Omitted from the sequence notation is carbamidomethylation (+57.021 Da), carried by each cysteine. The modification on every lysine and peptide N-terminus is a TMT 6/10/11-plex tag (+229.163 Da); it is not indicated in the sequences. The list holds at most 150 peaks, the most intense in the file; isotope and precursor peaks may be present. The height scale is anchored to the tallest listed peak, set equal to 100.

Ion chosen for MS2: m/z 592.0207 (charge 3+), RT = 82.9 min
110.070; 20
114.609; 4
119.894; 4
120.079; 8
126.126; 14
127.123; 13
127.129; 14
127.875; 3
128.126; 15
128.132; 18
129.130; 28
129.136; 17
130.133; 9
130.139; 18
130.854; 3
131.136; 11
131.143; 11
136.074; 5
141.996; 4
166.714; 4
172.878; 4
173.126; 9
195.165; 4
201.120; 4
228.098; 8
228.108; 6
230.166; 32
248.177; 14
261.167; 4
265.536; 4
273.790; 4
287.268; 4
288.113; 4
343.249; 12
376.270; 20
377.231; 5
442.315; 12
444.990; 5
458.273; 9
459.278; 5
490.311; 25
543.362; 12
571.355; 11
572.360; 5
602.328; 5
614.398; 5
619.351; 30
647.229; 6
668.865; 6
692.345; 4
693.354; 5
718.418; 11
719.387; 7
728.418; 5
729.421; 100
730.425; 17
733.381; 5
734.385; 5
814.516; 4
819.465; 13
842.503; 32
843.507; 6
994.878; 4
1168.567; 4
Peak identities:
tag reporter: 126.126
tag reporter: 127.123
tag reporter: 127.129
tag reporter: 128.126
tag reporter: 128.132
tag reporter: 129.130
tag reporter: 129.136
tag reporter: 130.133
tag reporter: 130.139
tag reporter: 131.136
tag reporter: 131.143
internal-VT-CO: 173.126
internal-VT: 201.120
intact tag: 230.166
internal-TAD: 288.113
b1: 343.249
y1: 376.270
b2: 442.315
y2: 490.311
b3: 543.362
y3-NH3: 602.328
b4: 614.398
y3: 619.351
y4: 718.418
b5: 729.421
b5 M+1: 730.425
a6: 814.516
y5: 819.465
b6: 842.503
b6 M+1: 843.507
Candidate: LVTADIITVENK
Probability correct: 99%
Mods: only the fixed ones
Formula: C74[13C]8H142N16[15N]2O24
Precursor error: -14.1 ppm
Share of listed intensity explained: 73%
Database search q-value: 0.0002
Source protein: Arsenite methyltransferase (As3mt, Q91WU5)

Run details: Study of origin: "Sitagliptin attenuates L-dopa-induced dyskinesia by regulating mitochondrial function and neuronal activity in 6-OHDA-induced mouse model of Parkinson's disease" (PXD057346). The sample was prepared from Mus musculus. Protein cleavage by trypsin. Fragment spectra were generated by HCD and measured on Orbitrap Exploris 240.